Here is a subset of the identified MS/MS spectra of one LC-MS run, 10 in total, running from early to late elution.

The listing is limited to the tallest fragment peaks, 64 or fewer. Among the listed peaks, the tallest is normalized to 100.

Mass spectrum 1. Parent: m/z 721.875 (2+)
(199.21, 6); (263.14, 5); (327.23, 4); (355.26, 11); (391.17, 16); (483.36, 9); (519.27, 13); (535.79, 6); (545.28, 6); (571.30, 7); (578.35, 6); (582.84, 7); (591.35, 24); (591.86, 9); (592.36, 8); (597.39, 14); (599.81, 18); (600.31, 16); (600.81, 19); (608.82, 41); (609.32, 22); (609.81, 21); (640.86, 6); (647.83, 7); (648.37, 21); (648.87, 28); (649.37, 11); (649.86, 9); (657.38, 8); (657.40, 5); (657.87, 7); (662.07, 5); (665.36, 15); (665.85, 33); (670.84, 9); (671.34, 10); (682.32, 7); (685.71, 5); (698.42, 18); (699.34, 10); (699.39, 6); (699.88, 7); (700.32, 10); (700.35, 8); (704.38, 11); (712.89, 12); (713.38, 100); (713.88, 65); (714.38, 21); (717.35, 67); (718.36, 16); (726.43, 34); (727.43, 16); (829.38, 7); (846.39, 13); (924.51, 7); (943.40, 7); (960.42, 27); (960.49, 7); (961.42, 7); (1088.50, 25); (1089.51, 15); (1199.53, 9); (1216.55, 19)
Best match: LIQKNEPTKENE - 99%
Molecular formula: C61H103N17O23; Calculated monoisotopic mass: 1441.7413 Da; Bond coverage: 10 of 11; Source protein: Heme-binding protein 2 (HEBP2, Q9Y5Z4); Position in protein: 194-205; Species: Homo sapiens; Measured neutral mass: 1441.735 Da; Stretches of unproven order: P7-T8
Identified fragments: 391.17 -> y3 | 519.27 -> y4 | 717.35 -> y6 | 846.39 -> y7 | 960.42 -> y8 | 1088.50 -> y9 | 1216.55 -> y10 | 608.82 -> y10^2 | 665.36 -> y11^2 | 355.26 -> b3 | 483.36 -> b4 | 597.39 -> b5 | 726.43 -> b6 | 924.51 -> b8 | 591.35 -> b10^2 | 648.37 -> b11^2 | 829.38 -> y7-17 | 943.40 -> y8-17 | 535.79 -> y9-18^2 | 1199.53 -> y10-17 | 599.81 -> y10-18^2 | 199.21 -> a2 | 327.23 -> a3 | 698.42 -> a6 | 712.89 -> precursor-18^2 | 718.36 -> y6 M+1 | 727.43 -> b6 M+1 | 1089.51 -> y9 M+1

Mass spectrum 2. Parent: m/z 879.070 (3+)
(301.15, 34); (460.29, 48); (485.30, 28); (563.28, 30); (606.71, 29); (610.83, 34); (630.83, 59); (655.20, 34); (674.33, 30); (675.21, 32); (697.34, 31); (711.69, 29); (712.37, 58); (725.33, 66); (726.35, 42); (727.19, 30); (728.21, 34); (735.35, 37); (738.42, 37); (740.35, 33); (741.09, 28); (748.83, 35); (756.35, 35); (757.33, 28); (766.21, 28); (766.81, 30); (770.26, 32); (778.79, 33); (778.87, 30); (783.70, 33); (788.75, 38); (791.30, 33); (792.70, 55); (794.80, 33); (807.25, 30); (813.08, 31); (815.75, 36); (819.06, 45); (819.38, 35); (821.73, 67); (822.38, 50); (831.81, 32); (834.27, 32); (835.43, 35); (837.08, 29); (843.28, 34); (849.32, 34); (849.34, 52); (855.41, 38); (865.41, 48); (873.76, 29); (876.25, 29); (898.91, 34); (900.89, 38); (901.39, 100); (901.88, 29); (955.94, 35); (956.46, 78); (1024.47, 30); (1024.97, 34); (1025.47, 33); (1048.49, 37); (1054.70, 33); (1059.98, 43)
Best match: TASEQAHPQEPAESAHEPRLSAEY - 90%
Molecular formula: C111H167N33O42; Calculated monoisotopic mass: 2634.1946 Da; Bond coverage: 8 of 23; Source protein: A-kinase anchor protein 12 (AKAP12, Q02952); Position in protein: 351-374; Species: Homo sapiens; Measured neutral mass: 2634.188 Da; Stretches of unproven order: T1-Q5, P11-E17, R19-Y24
Identified fragments: 738.42 -> y6 | 835.43 -> y7 | 778.79 -> y14^2 | 843.28 -> y15^2 | 955.94 -> y17^2 | 1024.97 -> y18^2 | 1059.98 -> y19^2 | 725.33 -> b7 | 822.38 -> b8 | 900.89 -> b17^2

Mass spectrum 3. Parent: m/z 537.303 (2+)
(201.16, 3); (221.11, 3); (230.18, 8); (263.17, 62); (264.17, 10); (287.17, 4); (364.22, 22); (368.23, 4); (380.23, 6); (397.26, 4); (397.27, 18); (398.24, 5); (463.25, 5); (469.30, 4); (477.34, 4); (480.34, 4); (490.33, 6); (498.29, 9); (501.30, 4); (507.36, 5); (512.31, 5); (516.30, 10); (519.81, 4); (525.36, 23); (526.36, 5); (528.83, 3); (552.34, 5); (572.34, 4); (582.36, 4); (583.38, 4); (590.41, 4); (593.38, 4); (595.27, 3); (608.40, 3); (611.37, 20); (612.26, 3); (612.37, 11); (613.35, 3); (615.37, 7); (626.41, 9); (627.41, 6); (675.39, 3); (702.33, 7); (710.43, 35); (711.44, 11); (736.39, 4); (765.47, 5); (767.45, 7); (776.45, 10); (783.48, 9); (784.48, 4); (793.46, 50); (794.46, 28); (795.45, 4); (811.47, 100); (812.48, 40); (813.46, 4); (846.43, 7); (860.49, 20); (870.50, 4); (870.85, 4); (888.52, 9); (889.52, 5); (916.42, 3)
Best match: GQTKPVVTPF - 99%
Molecular formula: C50H80N12O14; Calculated monoisotopic mass: 1072.5917 Da; Bond coverage: 6 of 9; Source protein: Arf-GAP domain and FG repeat-containing protein 1 (AGFG1, P52594); Position in protein: 520-529; Species: Homo sapiens; Measured neutral mass: 1072.591 Da; Stretches of unproven order: G1-Q2, K4-P5, P9-F10
Identified fragments: 263.17 -> y2 | 364.22 -> y3 | 463.25 -> y4 | 888.52 -> y8 | 287.17 -> b3 | 512.31 -> b5 | 611.37 -> b6 | 710.43 -> b7 | 811.47 -> b8 | 870.50 -> y8-18 | 397.27 -> b4-18 | 593.38 -> b6-18 | 793.46 -> b8-18 | 783.48 -> a8 | 612.26 -> b6 M+1 | 711.44 -> b7 M+1 | 812.48 -> b8 M+1 | 889.52 -> y8 M+1

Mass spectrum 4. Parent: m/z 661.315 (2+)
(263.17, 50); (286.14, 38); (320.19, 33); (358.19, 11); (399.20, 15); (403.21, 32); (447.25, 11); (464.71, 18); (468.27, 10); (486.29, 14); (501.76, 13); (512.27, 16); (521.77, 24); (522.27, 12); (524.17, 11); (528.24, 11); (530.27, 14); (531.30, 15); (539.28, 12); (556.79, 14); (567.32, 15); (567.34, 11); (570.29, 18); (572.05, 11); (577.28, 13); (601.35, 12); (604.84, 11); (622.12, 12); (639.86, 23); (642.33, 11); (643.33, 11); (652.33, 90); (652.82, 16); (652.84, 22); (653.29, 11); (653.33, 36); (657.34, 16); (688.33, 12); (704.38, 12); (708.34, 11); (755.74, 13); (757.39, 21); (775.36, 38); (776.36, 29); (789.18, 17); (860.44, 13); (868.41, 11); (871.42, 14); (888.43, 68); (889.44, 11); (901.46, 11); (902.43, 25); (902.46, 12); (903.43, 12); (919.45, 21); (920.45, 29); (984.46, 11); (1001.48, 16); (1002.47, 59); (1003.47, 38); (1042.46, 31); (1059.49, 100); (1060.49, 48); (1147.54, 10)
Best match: SSEVKEDLNGPF - 99%
Molecular formula: C57H88N14O22; Calculated monoisotopic mass: 1320.6198 Da; Bond coverage: 7 of 11; Source protein: Serine/arginine repetitive matrix protein 2 (SRRM2, Q9UQ35); Position in protein: 1348-1359; Species: Homo sapiens; Measured neutral mass: 1320.615 Da; Stretches of unproven order: E3-V4, E6-D7, P11-F12
Identified fragments: 263.17 -> y2 | 320.19 -> y3 | 919.45 -> y8 | 1147.54 -> y10 | 403.21 -> b4 | 531.30 -> b5 | 775.36 -> b7 | 888.43 -> b8 | 1002.47 -> b9 | 1059.49 -> b10 | 901.46 -> y8-18 | 902.43 -> y8-17 | 1001.48 -> y9-17 | 286.14 -> b3-18 | 642.33 -> b6-18 | 643.33 -> b6-17 | 757.39 -> b7-18 | 871.42 -> b8-17 | 984.46 -> b9-18 | 1042.46 -> b10-17 | 860.44 -> a8 | 530.27 -> y5-17 or b10^2 | 652.33 -> precursor-18^2 | 889.44 -> b8 M+1 | 1003.47 -> b9 M+1 | 1060.49 -> b10 M+1

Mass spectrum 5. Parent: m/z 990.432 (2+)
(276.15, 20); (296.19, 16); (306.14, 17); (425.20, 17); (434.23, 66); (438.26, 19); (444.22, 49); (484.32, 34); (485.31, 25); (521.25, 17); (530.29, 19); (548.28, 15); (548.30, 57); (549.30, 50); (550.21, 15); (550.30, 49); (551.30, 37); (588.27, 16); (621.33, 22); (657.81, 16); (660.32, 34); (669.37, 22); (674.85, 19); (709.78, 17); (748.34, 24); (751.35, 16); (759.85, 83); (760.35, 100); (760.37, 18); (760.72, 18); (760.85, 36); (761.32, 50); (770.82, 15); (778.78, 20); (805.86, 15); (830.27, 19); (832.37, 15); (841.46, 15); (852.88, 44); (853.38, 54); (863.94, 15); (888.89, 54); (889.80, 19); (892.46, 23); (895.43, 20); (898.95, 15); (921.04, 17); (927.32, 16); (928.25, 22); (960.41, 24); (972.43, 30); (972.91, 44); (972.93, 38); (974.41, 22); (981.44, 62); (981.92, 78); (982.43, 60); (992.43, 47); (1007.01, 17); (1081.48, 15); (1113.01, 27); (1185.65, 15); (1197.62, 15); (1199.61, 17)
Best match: SSTWPTSTNEKPETDNW - 90%
Molecular formula: C85H122N22O33; Calculated monoisotopic mass: 1978.8545 Da; Bond coverage: 4 of 16; Source protein: Intersectin-1 (ITSN1, Q15811); Position in protein: 854-870; Species: Homo sapiens; Measured neutral mass: 1978.849 Da; Stretches of unproven order: S1-T3, P5-T6, S7-T14, D15-W17
Identified fragments: 434.23 -> y3 | 759.85 -> y13^2 | 852.88 -> y14^2 | 276.15 -> b3 | 660.32 -> b6 | 444.22 -> b4-18 | 830.27 -> b8-18 | 981.44 -> precursor-18^2

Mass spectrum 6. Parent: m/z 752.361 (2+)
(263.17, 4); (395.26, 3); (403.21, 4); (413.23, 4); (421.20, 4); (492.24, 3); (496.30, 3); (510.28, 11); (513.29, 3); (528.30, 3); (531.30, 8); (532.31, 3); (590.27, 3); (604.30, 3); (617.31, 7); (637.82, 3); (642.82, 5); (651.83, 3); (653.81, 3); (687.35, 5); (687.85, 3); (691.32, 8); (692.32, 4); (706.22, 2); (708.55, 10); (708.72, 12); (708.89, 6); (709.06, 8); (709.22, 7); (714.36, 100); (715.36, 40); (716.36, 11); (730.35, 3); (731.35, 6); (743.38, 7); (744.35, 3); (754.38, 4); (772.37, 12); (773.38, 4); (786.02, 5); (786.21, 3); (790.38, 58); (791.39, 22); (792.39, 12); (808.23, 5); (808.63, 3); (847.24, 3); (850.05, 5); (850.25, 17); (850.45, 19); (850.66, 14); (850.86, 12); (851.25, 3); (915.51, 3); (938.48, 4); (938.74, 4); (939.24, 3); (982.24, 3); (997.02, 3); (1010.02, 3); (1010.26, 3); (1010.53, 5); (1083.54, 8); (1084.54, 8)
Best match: VC(cam)KSESVPPVTDW - 90%
Molecular formula: C66H102N16O22S; Calculated monoisotopic mass: 1502.7075 Da; Bond coverage: 5 of 12; Source protein: Basigin (BSG, P35613); Position in protein: 241-253; Species: Homo sapiens; Measured neutral mass: 1502.707 Da; Stretches of unproven order: V1-E5, P9-V10, T11-W13
Identified fragments: 421.20 -> y3 | 617.31 -> y5 | 714.36 -> y6 | 604.30 -> b5 | 691.32 -> b6 | 790.38 -> b7 | 1083.54 -> b10 | 403.21 -> y3-18 | 772.37 -> b7-18 | 743.38 -> precursor-18^2 | 692.32 -> b6 M+1 | 715.36 -> y6 M+1 | 791.39 -> b7 M+1

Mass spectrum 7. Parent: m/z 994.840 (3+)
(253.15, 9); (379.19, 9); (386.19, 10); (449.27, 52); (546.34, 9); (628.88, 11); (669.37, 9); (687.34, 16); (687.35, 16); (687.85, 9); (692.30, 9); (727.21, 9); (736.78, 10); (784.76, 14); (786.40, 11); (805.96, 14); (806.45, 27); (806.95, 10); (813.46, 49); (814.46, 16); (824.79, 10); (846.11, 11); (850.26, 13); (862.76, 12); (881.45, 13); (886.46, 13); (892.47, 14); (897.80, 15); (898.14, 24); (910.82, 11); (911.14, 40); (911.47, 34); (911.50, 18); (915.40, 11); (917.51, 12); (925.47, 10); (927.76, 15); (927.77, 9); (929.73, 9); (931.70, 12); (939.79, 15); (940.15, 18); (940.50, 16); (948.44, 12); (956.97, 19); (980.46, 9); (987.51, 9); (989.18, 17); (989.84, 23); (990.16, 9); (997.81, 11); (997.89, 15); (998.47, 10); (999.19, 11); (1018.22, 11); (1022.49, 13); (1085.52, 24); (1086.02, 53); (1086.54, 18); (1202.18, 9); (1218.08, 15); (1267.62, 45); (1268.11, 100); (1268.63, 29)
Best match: YQSPTDEKSSHLPTEVIEKPPAVPVSF - 90%
Molecular formula: C135H208N32O44; Calculated monoisotopic mass: 2981.5022 Da; Bond coverage: 10 of 26; Source protein: Microtubule-associated protein 1B (MAP1B, P46821); Position in protein: 1337-1363; Species: Homo sapiens; Measured neutral mass: 2981.498 Da; Stretches of unproven order: Y1-Q2, P4-D6, E7-L12, P13-T14, E15-I17, E18-K19, P20-A22, P24-V25, S26-F27
Identified fragments: 253.15 -> y2 | 449.27 -> y4 | 813.46 -> y8 | 898.14 -> y25^3 | 379.19 -> b3 | 692.30 -> b6 | 687.35 -> b12^2 | 786.40 -> b14^2 | 956.97 -> b17^2 | 1086.02 -> b19^2 | 1218.08 -> b22^2 | 1268.11 -> b23^2 | 911.14 -> b25^3 | 989.18 -> precursor-18^3 | 814.46 -> y8 M+1

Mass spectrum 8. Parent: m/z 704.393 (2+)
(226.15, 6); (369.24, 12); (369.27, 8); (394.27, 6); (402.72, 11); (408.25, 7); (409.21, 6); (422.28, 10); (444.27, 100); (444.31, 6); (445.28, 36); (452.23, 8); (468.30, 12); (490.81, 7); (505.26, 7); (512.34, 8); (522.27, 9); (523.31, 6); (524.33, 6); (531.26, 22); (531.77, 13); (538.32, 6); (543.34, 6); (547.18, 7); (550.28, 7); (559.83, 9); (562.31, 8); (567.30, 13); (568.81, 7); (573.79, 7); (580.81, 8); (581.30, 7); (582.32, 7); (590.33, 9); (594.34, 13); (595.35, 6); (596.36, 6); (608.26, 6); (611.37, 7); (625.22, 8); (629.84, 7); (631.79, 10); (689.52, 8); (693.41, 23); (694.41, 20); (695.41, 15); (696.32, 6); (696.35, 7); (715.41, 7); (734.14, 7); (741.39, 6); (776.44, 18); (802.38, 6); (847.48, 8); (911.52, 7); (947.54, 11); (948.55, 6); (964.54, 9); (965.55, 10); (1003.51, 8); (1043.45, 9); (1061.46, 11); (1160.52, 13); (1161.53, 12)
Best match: ASIPQPVTAVPGTGL - 99%
Molecular formula: C63H106N16O20; Calculated monoisotopic mass: 1406.7769 Da; Bond coverage: 6 of 14; Source protein: Potassium/sodium hyperpolarization-activated cyclic nucleotide-gated channel 1 (HCN1, O60741); Position in protein: 813-827; Species: Homo sapiens; Measured neutral mass: 1406.771 Da; Stretches of unproven order: A1-P4, T8-A9, P11-L15
Identified fragments: 444.27 -> y5 | 543.34 -> y6 | 715.41 -> y8 | 911.52 -> y10 | 369.24 -> b4 | 594.34 -> b6 | 693.41 -> b7 | 964.54 -> b10 | 776.44 -> b8-18 | 847.48 -> b9-18 | 947.54 -> b10-17 | 595.35 -> b6 M+1 | 948.55 -> b10-17 M+1

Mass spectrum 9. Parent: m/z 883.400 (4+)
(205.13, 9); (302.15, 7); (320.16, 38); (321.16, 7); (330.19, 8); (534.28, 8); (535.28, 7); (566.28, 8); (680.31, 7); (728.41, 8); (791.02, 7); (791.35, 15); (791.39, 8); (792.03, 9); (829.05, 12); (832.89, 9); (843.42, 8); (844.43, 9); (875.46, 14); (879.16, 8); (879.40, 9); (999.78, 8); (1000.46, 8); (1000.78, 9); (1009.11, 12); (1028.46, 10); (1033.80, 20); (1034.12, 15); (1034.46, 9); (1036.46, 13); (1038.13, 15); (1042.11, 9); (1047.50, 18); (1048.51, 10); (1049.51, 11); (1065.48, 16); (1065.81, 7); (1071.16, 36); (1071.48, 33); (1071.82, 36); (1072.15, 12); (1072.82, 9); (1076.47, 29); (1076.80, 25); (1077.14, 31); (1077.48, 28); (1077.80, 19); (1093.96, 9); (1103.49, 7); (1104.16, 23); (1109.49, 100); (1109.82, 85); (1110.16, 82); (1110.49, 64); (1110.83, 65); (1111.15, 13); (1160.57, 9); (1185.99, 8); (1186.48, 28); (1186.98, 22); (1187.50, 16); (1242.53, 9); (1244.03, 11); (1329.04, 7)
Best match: GFVDFNSEEDAKAAKEAMEDGEIDGNKVTLDW - 90%
Molecular formula: C152H228N38O57S; Calculated monoisotopic mass: 3529.5831 Da; Bond coverage: 9 of 31; Source protein: Nucleolin (NCL, P19338); Position in protein: 613-644; Species: Homo sapiens; Measured neutral mass: 3529.571 Da; Stretches of unproven order: G1-V3, D4-F5, S7-E22, D24-G25, N26-V28, D31-W32
Identified fragments: 320.16 -> y2 | 534.28 -> y4 | 875.46 -> y7 | 1047.50 -> y9 | 1076.80 -> y29^3 | 566.28 -> b5 | 680.31 -> b6 | 1186.48 -> b22^2 | 791.35 -> b22^3 | 1242.53 -> b23^2 | 829.05 -> b23^3 | 1329.04 -> b25^2 | 1033.80 -> b29^3 | 1071.48 -> b30^3 | 302.15 -> y2-18 | 205.13 -> y1 or b2 | 1109.49 -> y30^3 or b31^3 | 1160.57 -> y10 or y21^2 | 1048.51 -> y9 M+1

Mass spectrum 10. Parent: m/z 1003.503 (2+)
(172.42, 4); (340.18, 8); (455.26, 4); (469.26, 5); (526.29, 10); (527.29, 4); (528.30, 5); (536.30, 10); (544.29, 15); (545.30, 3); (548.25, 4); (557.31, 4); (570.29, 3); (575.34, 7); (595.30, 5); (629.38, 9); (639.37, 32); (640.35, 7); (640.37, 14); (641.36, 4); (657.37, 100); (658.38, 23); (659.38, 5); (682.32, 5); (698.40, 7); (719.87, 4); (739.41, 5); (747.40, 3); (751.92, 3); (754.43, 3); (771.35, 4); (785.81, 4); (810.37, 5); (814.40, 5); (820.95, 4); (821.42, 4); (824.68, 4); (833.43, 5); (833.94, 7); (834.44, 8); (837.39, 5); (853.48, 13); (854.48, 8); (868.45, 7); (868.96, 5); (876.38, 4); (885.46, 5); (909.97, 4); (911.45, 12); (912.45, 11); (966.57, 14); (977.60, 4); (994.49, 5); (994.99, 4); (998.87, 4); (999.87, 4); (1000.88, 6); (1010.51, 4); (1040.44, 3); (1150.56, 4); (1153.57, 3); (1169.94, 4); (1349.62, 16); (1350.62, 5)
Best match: GGGSLTALPVIETQAGDVSAY - 99%
Molecular formula: C87H140N22O32; Calculated monoisotopic mass: 2005.0004 Da; Bond coverage: 9 of 20; Source protein: ATP synthase F(1) complex subunit alpha, mitochondrial (ATP5F1A, P25705); Position in protein: 360-380; Species: Homo sapiens; Measured neutral mass: 2004.991 Da; Stretches of unproven order: G1-A7, A15-V18, S19-Y21
Identified fragments: 340.18 -> y3 | 682.32 -> y7 | 810.37 -> y8 | 911.45 -> y9 | 1040.44 -> y10 | 1153.57 -> y11 | 1349.62 -> y13 | 544.29 -> b7 | 657.37 -> b8 | 754.43 -> b9 | 853.48 -> b10 | 966.57 -> b11 | 536.30 -> y5-18 | 455.26 -> b6-18 | 526.29 -> b7-18 | 639.37 -> b8-18 | 629.38 -> a8 | 994.49 -> precursor-18^2 | 545.30 -> b7 M+1 | 658.38 -> b8 M+1 | 854.48 -> b10 M+1 | 1350.62 -> y13 M+1

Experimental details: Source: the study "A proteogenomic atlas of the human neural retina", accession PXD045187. The biological source of the sample is Homo sapiens. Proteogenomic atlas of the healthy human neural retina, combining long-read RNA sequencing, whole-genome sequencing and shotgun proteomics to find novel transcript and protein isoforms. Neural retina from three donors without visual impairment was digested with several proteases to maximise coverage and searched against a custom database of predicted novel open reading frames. Retina homogenised, reduced/alkylated, in-solution digestion with trypsin, chymotrypsin or LysC+AspN; Evosep One C18 (30 samples/day), timsTOF Pro 2, positive mode dda-PASEF. Recorded for this sample: material: neural retina; clinical group: healthy (no visual impairment). Proteolysis was carried out with chymotrypsin. Instrument for these spectra: timsTOF Pro 2. Low-resolution MS/MS; allow 0.5 m/z on fragment masses.